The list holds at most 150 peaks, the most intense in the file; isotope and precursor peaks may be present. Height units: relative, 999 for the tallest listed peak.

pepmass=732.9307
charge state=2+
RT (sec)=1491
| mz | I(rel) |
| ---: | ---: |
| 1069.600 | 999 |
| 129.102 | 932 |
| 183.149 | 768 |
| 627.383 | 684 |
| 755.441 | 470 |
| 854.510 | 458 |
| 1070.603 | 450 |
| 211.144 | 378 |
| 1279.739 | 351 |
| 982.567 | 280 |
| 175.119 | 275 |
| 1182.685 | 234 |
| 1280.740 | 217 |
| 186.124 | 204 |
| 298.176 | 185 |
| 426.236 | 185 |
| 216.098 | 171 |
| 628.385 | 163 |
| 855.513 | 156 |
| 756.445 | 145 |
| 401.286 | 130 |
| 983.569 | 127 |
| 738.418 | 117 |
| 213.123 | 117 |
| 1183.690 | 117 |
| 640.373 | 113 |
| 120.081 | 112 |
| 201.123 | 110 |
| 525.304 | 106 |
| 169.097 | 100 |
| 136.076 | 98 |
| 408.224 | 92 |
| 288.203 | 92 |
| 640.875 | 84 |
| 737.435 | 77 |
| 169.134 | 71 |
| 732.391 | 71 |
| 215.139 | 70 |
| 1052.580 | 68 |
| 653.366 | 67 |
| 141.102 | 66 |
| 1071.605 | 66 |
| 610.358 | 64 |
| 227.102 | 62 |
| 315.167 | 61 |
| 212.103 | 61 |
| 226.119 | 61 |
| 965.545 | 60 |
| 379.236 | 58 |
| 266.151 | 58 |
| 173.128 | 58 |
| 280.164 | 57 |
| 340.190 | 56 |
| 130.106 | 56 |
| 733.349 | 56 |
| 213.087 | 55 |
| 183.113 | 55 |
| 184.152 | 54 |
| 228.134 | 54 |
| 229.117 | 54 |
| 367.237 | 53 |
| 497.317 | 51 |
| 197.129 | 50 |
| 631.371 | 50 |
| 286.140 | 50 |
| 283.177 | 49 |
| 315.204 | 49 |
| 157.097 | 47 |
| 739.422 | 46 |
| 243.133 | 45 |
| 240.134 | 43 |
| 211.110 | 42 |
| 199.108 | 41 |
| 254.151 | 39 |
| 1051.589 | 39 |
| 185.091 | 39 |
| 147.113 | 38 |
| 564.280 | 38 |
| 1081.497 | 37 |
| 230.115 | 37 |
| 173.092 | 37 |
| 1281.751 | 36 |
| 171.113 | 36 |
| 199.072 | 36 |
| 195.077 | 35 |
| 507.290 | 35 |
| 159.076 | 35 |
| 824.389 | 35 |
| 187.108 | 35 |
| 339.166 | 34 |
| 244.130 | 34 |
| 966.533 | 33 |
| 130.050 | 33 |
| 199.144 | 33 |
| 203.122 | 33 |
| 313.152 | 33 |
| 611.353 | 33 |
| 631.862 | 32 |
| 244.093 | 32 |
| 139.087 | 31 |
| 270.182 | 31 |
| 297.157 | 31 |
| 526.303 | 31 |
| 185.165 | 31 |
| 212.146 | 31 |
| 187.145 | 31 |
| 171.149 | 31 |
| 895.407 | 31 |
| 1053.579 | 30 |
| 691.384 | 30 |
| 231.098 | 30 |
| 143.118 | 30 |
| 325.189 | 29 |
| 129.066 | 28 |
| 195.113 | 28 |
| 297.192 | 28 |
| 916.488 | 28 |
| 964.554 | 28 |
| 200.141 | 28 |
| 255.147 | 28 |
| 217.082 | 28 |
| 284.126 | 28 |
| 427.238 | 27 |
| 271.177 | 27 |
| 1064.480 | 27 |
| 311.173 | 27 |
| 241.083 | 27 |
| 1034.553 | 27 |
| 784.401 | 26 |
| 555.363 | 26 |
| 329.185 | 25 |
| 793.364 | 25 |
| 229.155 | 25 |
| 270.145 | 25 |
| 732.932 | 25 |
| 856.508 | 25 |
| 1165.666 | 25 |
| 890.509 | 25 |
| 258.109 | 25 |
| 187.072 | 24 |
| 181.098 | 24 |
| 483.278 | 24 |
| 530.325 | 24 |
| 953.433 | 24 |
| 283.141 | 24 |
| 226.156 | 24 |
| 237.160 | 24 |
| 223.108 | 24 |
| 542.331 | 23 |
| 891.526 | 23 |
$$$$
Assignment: GKPLSQVQPEILR
Est. probability: 0.99
Runners-up: none found
Formula: C65H113N19O19; Intensity explained: 71%; Bond coverage: 11 of 12; Observed mass: 1463.847 Da
Marked peaks:
b2-NH3 169.097
internal-LS-CO 173.128
y1 175.119
internal-LS-H2O 183.113
internal-PL-CO 183.149
internal-PL-CO iso1 184.152
b2 186.124
internal-PE-CO 199.108
internal-QV-CO 200.141
internal-LS 201.123
internal-PL 211.144
internal-PL iso1 212.146
internal-EI-CO 215.139
internal-SQ 216.098
internal-QP 226.119
internal-KP 226.156
internal-PE 227.102
internal-QV 228.134
internal-EI 243.133
b3-NH3 266.151
y2-NH3 271.177
internal-PLS-H2O 280.164
b3 283.177
y2 288.203
internal-SQV-H2O 297.157
internal-PLS 298.176
internal-LSQ-H2O 311.173
internal-SQV 315.167
internal-VQP 325.189
internal-LSQ 329.185
internal-PEI 340.190
b4-NH3 379.236
y3 401.286
internal-PLSQ 426.236
internal-PLSQ iso1 427.238
y8-NH3^2 483.278
internal-PLSQV 525.304
internal-PLSQV iso1 526.303
y4 530.325
y5-NH3 610.358
b6 611.353
y5 627.383
y5 iso1 628.385
y11-H2O^2 631.371
y11-NH3^2 631.862
y11^2 640.373
y11^2 iso1 640.875
internal-PLSQVQ 653.366
precursor^2 732.932
y6-H2O 737.435
y6-NH3 738.418
y6-NH3 iso1 739.422
y6 755.441
y6 iso1 756.445
y7 854.510
y7 iso1 855.513
y8-H2O 964.554
y8-NH3 965.545
y8 982.567
y8 iso1 983.569
y9-H2O 1051.589
y9-NH3 1052.580
y9-NH3 iso1 1053.579
y9 1069.600
y9 iso1 1070.603
y9 iso2 1071.605
y10-NH3 1165.666
y10 1182.685
y10 iso1 1183.690
y11 1279.739
y11 iso1 1280.740
y11 iso2 1281.751

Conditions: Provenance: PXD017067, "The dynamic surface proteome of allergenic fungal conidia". The study profiles surface-exposed and secreted proteins of allergenic fungal conidia by trypsin shaving, comparing the Aspergillus fumigatus surface proteome across growth temperatures and germination stages, and extends the comparison to Alternaria alternata, Penicillium rubens and Cladosporium herbarum. Sample details: organism: Alternaria alternata; material: resting conidia. Digestion enzyme: trypsin. Analysis was carried out on Q Exactive.